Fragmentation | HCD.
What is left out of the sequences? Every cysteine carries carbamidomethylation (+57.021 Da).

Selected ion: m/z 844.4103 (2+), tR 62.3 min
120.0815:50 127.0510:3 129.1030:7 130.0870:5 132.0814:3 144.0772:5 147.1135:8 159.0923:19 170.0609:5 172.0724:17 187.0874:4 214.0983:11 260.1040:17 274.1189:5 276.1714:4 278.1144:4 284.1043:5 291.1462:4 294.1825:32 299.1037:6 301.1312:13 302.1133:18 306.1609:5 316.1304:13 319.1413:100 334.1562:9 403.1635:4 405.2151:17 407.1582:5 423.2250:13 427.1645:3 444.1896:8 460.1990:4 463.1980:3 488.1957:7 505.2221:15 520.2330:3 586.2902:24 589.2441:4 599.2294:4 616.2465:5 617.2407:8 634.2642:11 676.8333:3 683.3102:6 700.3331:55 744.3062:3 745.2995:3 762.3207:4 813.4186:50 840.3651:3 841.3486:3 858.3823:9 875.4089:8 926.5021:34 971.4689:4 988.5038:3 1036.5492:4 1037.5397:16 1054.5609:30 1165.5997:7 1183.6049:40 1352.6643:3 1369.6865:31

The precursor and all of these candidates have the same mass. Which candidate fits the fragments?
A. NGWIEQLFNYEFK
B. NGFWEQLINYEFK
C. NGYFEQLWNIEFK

Candidate B: NGFWEQLINYEFK. Count the b and y ions that match: 7 for A, 16 for B and 4 for C.

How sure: 99%
Explained peaks:
y1 147.1135
y2 294.1825
y3 423.2250
y4 586.2902
y5 700.3331
y6 813.4186
y7 926.5021
y8 1054.5609
y9 1183.6049
y10 1369.6865
b2 172.0724
b3 319.1413
b4 505.2221
b5 634.2642
b6 762.3207
b7 875.4089
y1-H2O 129.1030
y1-NH3 130.0870
y2-H2O 276.1714
y3-H2O 405.2151
y5-NH3 683.3102
y8-H2O 1036.5492
y8-NH3 1037.5397
y9-H2O 1165.5997
y10-NH3 1352.6643
y10-NH3++ 676.8333
b3-H2O 301.1312
b3-NH3 302.1133
b4-NH3 488.1957
b5-NH3 617.2407
b6-H2O 744.3062
b6-NH3 745.2995
b7-NH3 858.3823
b8-NH3 971.4689
a2 144.0772
a3 291.1462
internal NY 278.1144
internal FW-CO 306.1609
internal WE 316.1304
internal FW 334.1562
internal NYE 407.1582
internal WEQ 444.1896
internal FWE 463.1980
imm. F 120.0815
imm. W 159.0923